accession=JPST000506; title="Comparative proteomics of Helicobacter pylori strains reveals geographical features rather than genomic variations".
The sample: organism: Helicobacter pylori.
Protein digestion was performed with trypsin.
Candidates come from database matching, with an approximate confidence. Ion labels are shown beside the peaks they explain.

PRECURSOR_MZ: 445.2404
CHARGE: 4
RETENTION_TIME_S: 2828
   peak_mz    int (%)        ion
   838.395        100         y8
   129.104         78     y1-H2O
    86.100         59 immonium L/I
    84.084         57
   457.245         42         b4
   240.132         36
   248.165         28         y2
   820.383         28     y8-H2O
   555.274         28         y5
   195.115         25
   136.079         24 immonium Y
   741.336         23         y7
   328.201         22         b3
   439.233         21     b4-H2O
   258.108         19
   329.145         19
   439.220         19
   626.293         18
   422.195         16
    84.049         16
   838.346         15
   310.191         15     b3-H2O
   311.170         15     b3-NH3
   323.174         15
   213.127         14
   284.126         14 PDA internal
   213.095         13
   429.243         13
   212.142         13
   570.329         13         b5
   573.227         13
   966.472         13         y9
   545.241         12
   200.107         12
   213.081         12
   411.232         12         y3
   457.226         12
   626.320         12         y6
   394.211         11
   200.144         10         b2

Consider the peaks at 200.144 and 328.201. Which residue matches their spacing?
It works out to 128.057, which fits glutamine (Q) (residue mass 128.059).

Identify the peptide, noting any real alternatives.
- KAQEILEKPDAGSYTK, confident